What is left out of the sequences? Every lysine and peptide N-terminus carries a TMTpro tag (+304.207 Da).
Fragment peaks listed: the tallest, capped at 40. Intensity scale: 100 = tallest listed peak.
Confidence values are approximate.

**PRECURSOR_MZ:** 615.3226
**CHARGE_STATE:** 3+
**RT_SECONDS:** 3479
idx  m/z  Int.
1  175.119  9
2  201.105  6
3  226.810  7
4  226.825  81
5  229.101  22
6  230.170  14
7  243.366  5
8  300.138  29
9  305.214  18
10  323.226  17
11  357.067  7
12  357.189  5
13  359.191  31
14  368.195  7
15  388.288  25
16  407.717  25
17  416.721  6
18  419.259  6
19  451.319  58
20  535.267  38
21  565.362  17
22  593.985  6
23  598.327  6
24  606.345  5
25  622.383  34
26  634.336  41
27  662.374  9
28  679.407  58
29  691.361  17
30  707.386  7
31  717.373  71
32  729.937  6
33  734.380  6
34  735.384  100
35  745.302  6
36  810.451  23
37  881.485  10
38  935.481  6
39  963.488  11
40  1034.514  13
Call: DDVTPMAMGGNK (0.99)
Elemental formula: C65[13C]14H132N16[15N]4O25S2
Calculated mass: 1842.9465 Da
Error: -0.3 ppm
Share of listed intensity explained: 64%
Cleavages seen: 9 of 11
Neutral mass: 1842.946 Da
Order not fixed by the main ion series: D1-D2, P5-M6
Peak identities:
201.105 PM-28 internal
229.101 PM internal
300.138 PMA internal
305.214 cleaved tag
451.319 y1
535.267 b2
565.362 y2
606.345 a3
622.383 y3
634.336 b3
662.374 y4-17
679.407 y4
707.386 a4
717.373 b4-18
735.384 b4
810.451 y5
881.485 y6
1034.514 b7

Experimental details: Digestion: trypsin. The spectra were recorded on Orbitrap Fusion Lumos.